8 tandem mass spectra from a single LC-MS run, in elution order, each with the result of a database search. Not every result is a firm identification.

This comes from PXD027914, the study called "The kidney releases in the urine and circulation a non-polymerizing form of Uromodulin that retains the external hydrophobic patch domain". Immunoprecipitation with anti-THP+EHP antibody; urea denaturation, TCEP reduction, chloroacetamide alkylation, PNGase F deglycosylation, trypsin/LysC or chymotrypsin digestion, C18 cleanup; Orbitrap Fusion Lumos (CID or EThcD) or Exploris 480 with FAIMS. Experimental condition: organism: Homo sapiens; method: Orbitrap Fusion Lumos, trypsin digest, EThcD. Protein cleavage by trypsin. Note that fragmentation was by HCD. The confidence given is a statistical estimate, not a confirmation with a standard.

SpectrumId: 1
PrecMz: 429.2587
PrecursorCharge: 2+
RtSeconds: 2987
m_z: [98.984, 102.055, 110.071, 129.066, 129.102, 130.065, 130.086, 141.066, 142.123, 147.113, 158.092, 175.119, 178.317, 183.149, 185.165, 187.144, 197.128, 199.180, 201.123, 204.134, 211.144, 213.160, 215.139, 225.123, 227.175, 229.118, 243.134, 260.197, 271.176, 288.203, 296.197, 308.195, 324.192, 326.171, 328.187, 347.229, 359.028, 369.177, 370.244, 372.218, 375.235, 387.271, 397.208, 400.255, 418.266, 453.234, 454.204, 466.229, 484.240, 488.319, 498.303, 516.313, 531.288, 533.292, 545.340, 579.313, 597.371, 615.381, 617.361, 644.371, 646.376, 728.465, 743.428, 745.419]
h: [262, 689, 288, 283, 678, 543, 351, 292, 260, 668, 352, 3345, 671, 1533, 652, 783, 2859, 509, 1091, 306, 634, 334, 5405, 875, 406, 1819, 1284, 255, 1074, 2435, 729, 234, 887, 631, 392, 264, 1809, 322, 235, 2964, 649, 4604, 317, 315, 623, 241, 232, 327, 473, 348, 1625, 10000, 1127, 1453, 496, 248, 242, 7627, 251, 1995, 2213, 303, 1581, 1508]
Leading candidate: LPLDASIK isolated at M+1 (prob. 90%)
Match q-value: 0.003; Precursor neutral mass: 856.503 Da (M+1 peak)
Assignments: 147.113 [y_1], 260.197 [y_2], 347.229 [y_3], 418.266 [y_4], 533.292 [y_5], 646.376 [y_6], 743.428 [y_7], 372.218 [y_7²⁺], 211.144 [b_2], 129.102 [y_1-H2O], 130.086 [y_1-NH3], 400.255 [y_4-H2O], 201.123 [y_4-NH3²⁺], 579.313 [b_6-H2O], 183.149 [a_2]
Probably co-isolated: ELVEVIR (2+, m/z 429.26): 175.119 [y_1], 243.134 [b_2], 288.203 [y_2], 387.271 [y_3], 516.313 [y_4], 615.381 [y_5], 728.465 [y_6]

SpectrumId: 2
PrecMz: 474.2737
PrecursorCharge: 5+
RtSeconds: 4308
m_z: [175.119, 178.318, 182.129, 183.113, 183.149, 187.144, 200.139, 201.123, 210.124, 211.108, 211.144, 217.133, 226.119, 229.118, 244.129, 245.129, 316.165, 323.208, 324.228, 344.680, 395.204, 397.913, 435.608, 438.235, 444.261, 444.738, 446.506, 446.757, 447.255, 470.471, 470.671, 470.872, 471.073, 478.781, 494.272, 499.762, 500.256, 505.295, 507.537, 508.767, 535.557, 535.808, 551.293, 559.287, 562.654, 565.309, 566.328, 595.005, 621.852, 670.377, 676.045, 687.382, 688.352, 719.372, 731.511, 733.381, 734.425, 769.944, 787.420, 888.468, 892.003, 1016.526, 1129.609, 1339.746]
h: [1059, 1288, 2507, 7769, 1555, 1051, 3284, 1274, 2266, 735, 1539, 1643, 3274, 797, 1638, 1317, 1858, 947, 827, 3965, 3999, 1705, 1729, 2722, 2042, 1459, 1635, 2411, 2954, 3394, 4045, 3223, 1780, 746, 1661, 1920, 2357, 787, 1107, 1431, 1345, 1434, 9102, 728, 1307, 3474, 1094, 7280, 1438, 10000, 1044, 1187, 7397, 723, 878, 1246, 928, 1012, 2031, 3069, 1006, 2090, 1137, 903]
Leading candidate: QVIDKPFAKPLLQTVHGVGYR isolated at M+1 (prob. 99%)
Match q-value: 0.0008; Precursor neutral mass: 2366.332 Da (M+1 peak)
Assignments: 175.119 [y_1], 395.204 [y_3], 494.272 [y_4], 551.293 [y_5], 688.352 [y_6], 344.680 [y_6²⁺], 787.420 [y_7], 888.468 [y_8], 444.738 [y_8²⁺], 1016.526 [y_9], 508.767 [y_9²⁺], 1129.609 [y_10], 565.309 [y_10²⁺], 621.852 [y_11²⁺], 1339.746 [y_12], 670.377 [y_12²⁺], 447.255 [y_12³⁺], 734.425 [y_13²⁺], 769.944 [y_14²⁺], 562.654 [y_15³⁺], 892.003 [y_16²⁺], 595.005 [y_16³⁺], 676.045 [y_18³⁺], 499.762 [y_9-H2O²⁺], 500.256 [y_9-NH3²⁺], 210.124 [b_2-H2O], 211.108 [b_2-NH3], 323.208 [b_3-H2O], 438.235 [b_4-H2O], 566.328 [b_5-H2O], 505.295 [b_9-H2O²⁺], 200.139 [a_2], 470.471 [p-H2O⁵⁺], 470.671 [p-NH3⁵⁺], 183.113 [int. TV-H2O], 183.149 [int. PL-CO], 201.123 [int. TV], 211.144 [int. PL], 217.133 [int. PF-CO], 229.118 [int. ID], 244.129 [int. DK], 245.129 [int. PF], 316.165 [int. PFA], 324.228 [int. PLL], 444.261 [int. KPFA], 470.872 [p-NH3⁵⁺ iso1], 471.073 [p-NH3⁵⁺ iso2]

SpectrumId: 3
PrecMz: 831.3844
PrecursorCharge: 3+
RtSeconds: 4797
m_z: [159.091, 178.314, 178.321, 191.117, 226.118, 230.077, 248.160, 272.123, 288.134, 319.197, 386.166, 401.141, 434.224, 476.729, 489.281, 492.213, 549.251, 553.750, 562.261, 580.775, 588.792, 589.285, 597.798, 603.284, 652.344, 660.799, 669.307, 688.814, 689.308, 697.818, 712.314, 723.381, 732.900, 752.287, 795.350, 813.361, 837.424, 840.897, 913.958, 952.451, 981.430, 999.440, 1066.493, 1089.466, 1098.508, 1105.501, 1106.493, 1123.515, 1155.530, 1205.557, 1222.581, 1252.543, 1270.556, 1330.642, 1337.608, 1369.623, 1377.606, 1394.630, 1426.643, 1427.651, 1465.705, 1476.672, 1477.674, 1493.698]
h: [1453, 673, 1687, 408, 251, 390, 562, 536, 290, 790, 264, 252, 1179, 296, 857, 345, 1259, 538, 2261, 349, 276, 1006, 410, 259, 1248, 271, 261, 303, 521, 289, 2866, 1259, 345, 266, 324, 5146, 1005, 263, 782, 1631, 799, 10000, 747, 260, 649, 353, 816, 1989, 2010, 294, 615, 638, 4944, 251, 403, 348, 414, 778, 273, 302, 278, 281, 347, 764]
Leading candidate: AFK[Methyl]QYANDNGVDGVWTYDDATK (prob. 85%)
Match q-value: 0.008; Precursor neutral mass: 2491.131 Da
Assignments: 248.160 [y_2], 319.197 [y_3], 434.224 [y_4], 549.251 [y_5], 712.314 [y_6], 813.361 [y_7], 999.440 [y_8], 1098.508 [y_9], 1155.530 [y_10], 1270.556 [y_11], 1369.623 [y_12], 1426.643 [y_13], 489.281 [b_4], 652.344 [b_5], 723.381 [b_6], 837.424 [b_7], 952.451 [b_8], 476.729 [b_8²⁺], 1066.493 [b_9], 1123.515 [b_10], 562.261 [b_10²⁺], 1222.581 [b_11], 1337.608 [b_12], 669.307 [b_12²⁺], 1394.630 [b_13], 697.818 [b_13²⁺], 1493.698 [b_14], 795.350 [y_7-H2O], 981.430 [y_8-H2O], 1252.543 [y_11-H2O], 1105.501 [b_10-H2O], 1106.493 [b_10-NH3], 553.750 [b_10-NH3²⁺], 1205.557 [b_11-NH3], 603.284 [b_11-NH3²⁺], 660.799 [b_12-NH3²⁺], 1377.606 [b_13-NH3], 688.814 [b_13-H2O²⁺], 689.308 [b_13-NH3²⁺], 1476.672 [b_14-NH3], 191.117 [a_2], 1465.705 [a_14], 230.077 [int. ND], 272.123 [int. GVD], 288.134 [int. WT], 386.166 [int. DNGV], 401.141 [int. NDNG], 159.091 [imm W], 1427.651 [y_13 iso1], 1477.674 [b_14-NH3 iso1]

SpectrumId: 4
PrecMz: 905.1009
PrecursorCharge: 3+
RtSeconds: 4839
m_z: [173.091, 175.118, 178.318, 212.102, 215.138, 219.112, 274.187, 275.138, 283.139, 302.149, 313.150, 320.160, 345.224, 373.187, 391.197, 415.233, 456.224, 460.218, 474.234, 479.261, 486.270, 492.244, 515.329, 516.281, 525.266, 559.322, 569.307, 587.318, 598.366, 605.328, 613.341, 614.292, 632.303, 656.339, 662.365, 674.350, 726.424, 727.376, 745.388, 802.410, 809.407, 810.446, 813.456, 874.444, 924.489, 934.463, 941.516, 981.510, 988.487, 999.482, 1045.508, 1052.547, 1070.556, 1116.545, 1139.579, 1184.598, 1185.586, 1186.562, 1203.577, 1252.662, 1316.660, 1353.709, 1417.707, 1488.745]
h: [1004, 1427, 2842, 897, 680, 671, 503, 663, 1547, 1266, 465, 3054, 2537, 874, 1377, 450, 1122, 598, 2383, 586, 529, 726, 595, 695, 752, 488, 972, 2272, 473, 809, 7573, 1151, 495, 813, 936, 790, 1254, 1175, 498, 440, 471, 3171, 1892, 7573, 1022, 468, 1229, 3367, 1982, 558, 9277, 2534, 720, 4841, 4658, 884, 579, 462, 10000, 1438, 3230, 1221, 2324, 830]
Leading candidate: IEPNAPVEGNSYEQNEQSLPNNLR isolated at M+1 (prob. 85%)
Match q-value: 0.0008; Precursor neutral mass: 2712.281 Da (M+1 peak)
Assignments: 175.118 [y_1], 613.341 [y_5], 726.424 [y_6], 813.456 [y_7], 941.516 [y_8], 1070.556 [y_9], 1184.598 [y_10], 525.266 [b_5], 924.489 [y_8-NH3], 1052.547 [y_9-H2O], 215.138 [a_2]

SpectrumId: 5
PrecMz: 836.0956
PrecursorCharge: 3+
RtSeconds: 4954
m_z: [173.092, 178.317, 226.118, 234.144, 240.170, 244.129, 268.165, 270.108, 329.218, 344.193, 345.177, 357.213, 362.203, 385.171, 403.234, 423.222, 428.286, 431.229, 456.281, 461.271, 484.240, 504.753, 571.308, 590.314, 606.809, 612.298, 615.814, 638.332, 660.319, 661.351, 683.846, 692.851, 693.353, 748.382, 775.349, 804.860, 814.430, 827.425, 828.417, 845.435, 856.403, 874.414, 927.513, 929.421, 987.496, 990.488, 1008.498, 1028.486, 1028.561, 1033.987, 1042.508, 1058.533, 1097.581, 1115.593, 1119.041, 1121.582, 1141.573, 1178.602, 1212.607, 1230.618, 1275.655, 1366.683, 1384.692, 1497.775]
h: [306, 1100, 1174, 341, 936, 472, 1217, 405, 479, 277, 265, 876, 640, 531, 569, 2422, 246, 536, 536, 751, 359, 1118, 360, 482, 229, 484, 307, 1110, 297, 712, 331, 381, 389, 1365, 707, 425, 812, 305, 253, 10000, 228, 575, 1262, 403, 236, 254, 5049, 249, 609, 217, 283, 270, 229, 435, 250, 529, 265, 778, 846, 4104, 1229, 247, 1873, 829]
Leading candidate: ATALVDKDITSDPGIYPSAEVQSK isolated at M+1 (prob. 99%)
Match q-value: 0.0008; Precursor neutral mass: 2505.265 Da (M+1 peak)
Assignments: 234.144 [y_2], 362.203 [y_3], 461.271 [y_4], 590.314 [y_5], 661.351 [y_6], 748.382 [y_7], 845.435 [y_8], 423.222 [y_8²⁺], 1008.498 [y_9], 504.753 [y_9²⁺], 1121.582 [y_10], 1178.602 [y_11], 1275.655 [y_12], 638.332 [y_12²⁺], 173.092 [b_2], 244.129 [b_3], 357.213 [b_4], 456.281 [b_5], 571.308 [b_6], 814.430 [b_8], 927.513 [b_9], 1028.561 [b_10], 1115.593 [b_11], 1230.618 [b_12], 615.814 [b_12²⁺], 1384.692 [b_14], 692.851 [b_14²⁺], 1497.775 [b_15], 344.193 [y_3-H2O], 345.177 [y_3-NH3], 827.425 [y_8-H2O], 990.488 [y_9-H2O], 226.118 [b_3-H2O], 1097.581 [b_11-H2O], 1212.607 [b_12-H2O], 606.809 [b_12-H2O²⁺], 1366.683 [b_14-H2O], 683.846 [b_14-H2O²⁺], 329.218 [a_4], 428.286 [a_5], 268.165 [int. PGI], 270.108 [int. DPG], 385.171 [int. PSAE], 431.229 [int. PGIY], 484.240 [int. PSAEV], 612.298 [int. PSAEVQ], 693.353 [b_14²⁺ iso1]

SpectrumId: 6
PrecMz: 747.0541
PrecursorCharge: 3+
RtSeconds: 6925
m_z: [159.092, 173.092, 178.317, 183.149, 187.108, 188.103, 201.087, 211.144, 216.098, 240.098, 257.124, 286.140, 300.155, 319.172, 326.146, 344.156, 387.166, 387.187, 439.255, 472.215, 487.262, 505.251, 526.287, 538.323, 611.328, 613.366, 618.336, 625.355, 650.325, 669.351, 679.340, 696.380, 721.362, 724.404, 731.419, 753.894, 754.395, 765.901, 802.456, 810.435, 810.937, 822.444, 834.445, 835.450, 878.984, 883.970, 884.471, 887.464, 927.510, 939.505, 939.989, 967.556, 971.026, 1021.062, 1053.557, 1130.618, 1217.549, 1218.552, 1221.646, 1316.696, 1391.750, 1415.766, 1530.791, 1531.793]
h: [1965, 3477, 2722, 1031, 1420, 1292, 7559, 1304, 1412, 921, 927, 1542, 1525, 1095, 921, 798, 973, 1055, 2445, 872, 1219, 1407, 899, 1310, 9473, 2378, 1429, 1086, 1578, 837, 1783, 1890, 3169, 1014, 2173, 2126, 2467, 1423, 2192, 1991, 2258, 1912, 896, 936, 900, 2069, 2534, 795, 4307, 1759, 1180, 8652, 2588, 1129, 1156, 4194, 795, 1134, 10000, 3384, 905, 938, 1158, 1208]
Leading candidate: NTQQFLDGLPANHALLWGSR isolated at M+1 (prob. 50%); or NTQQFIDGLPANHALLWGSR isolated at M+1 (prob. 50%)
The I/L forms fit the peaks equally well.
Precursor neutral mass: 2238.140 Da (M+1 peak)
Assignments (best match): 319.172 [y_3], 505.251 [y_4], 618.336 [y_5], 731.419 [y_6], 802.456 [y_7], 1053.557 [y_9], 1221.646 [y_11], 611.328 [y_11²⁺], 1391.750 [y_13], 696.380 [y_13²⁺], 753.894 [y_14²⁺], 810.435 [y_15²⁺], 883.970 [y_16²⁺], 216.098 [b_2], 344.156 [b_3], 472.215 [b_4], 326.146 [b_3-H2O], 188.103 [a_2], 286.140 [int. LDG], 159.092 [imm W], 754.395 [y_14²⁺ iso1], 810.937 [y_15²⁺ iso1], 884.471 [y_16²⁺ iso1]

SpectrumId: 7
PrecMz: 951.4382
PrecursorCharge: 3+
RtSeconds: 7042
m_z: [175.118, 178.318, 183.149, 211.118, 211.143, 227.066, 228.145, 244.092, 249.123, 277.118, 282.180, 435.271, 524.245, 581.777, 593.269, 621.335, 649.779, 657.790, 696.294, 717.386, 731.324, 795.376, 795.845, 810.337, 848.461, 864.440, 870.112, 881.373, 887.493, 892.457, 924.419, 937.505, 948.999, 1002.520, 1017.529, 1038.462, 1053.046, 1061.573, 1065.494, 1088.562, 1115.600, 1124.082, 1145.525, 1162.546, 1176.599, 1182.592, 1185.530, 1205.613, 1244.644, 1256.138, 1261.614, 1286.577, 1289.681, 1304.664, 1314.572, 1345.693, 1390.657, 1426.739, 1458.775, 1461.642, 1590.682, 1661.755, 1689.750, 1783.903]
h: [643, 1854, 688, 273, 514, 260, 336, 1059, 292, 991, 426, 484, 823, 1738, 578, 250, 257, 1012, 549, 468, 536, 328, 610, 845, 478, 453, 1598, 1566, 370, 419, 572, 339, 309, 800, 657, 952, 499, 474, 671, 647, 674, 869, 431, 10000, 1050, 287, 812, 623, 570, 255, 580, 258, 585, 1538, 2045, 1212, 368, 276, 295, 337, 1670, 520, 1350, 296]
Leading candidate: ARPYSGYENFEFEVPLAANGDAYDR isolated at M+1 (prob. 99%)
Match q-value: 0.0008; Precursor neutral mass: 2851.293 Da (M+1 peak)
Assignments: 175.118 [y_1], 524.245 [y_4], 696.294 [y_6], 810.337 [y_7], 881.373 [y_8], 1065.494 [y_10], 1162.546 [y_11], 581.777 [y_11²⁺], 1261.614 [y_12], 1390.657 [y_13], 228.145 [b_2], 795.376 [b_7], 924.419 [b_8], 1038.462 [b_9], 1185.530 [b_10], 593.269 [b_10²⁺], 1314.572 [b_11], 657.790 [b_11²⁺], 1461.642 [b_12], 731.324 [b_12²⁺], 1590.682 [b_13], 795.845 [b_13²⁺], 1689.750 [b_14], 1145.525 [y_11-NH3], 211.118 [b_2-NH3], 1286.577 [a_11], 1661.755 [a_14], 183.149 [int. PL-CO], 211.143 [int. PL], 244.092 [int. EN], 249.123 [int. FE-CO], 277.118 [int. FE], 282.180 [int. PLA]

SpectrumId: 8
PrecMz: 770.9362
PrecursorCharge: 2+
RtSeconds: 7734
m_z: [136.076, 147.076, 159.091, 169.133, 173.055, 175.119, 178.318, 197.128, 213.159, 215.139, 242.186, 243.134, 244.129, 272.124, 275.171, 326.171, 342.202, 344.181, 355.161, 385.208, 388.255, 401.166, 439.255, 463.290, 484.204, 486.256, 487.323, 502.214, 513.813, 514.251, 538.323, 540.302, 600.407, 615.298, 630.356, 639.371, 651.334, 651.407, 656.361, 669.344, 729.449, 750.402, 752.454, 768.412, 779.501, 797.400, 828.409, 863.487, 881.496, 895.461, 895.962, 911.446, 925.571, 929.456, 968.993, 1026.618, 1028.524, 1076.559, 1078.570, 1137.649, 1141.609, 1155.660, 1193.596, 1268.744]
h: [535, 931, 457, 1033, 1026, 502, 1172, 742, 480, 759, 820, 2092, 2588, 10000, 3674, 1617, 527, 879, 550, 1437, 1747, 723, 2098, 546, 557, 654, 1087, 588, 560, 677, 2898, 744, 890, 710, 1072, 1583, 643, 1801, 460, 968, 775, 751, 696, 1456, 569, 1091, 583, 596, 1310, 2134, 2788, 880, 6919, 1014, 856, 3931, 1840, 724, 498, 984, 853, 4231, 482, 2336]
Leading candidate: DGVIETPVELVIKQ isolated at M+1 (prob. 50%); or DGVIETPVELVLKQ isolated at M+1 (prob. 50%)
The I/L forms fit the peaks equally well.
Precursor neutral mass: 1539.858 Da (M+1 peak)
Assignments (best match): 147.076 [y_1], 275.171 [y_2], 388.255 [y_3], 487.323 [y_4], 600.407 [y_5], 729.449 [y_6], 925.571 [y_8], 463.290 [y_8²⁺], 1026.618 [y_9], 513.813 [y_9²⁺], 1155.660 [y_10], 1268.744 [y_11], 173.055 [b_2], 272.124 [b_3], 385.208 [b_4], 514.251 [b_5], 615.298 [b_6], 1137.649 [y_10-H2O], 244.129 [a_3], 486.256 [a_5], 169.133 [int. PV-CO], 197.128 [int. PV], 213.159 [int. VI], 215.139 [int. IE-CO], 242.186 [int. IK], 243.134 [int. IE], 326.171 [int. PVE], 342.202 [int. VIE], 344.181 [int. IET], 439.255 [int. PVEL], 538.323 [int. PVELV], 651.407 [int. PVELVI]